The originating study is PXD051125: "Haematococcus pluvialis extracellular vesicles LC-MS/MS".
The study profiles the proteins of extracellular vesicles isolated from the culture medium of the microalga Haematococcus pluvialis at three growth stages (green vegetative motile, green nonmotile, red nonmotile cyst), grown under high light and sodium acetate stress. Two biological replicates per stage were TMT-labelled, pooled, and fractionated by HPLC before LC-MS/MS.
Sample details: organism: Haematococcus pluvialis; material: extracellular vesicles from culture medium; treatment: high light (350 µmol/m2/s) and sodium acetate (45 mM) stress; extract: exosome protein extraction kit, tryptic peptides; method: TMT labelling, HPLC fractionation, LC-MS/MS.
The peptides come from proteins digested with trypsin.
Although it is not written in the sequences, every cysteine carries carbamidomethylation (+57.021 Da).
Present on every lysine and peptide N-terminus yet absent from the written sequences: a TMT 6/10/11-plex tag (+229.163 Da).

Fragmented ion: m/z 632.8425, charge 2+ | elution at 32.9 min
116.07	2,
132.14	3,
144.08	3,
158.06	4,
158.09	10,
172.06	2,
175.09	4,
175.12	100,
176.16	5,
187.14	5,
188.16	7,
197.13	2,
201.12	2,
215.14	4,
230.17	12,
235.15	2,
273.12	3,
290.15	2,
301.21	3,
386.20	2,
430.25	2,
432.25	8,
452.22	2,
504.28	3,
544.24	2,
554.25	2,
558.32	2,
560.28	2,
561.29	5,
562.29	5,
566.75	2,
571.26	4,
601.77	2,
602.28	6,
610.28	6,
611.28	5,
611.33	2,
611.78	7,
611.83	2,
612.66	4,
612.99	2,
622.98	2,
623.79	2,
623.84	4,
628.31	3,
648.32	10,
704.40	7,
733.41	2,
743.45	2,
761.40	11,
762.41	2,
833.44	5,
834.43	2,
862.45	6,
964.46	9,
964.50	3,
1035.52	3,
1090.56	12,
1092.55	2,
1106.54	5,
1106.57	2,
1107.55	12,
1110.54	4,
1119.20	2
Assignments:
- 175.12: y1
- 1090.56: b8
- 230.17: intact tag
- 761.40: b5
- 648.32: b4
- 158.09: y1-NH3
- 964.46: y8
- 432.25: b2
- 704.40: y6
- 862.45: b6
- 187.14: int. IT-CO
- 833.44: y7
- 561.29: b3
- 623.84: precursor-H2O++
- 215.14: int. IT
- 301.21: b1
- 273.12: y2-NH3
- 504.28: y4
- 197.13: int. IT-H2O
- 290.15: y2
- 733.41: a5
- 201.12: int. SI
- 386.20: y3-NH3
ID: AMESITLDR, almost certain, 99%
Formula: C50[13C]4H94N13[15N]O18S
Theoretical neutral mass: 1263.6696 Da
Protein match: argininosuccinate synthase (HaLaN_03290, A0A699YGJ4)
Residues whose order the peaks leave open: none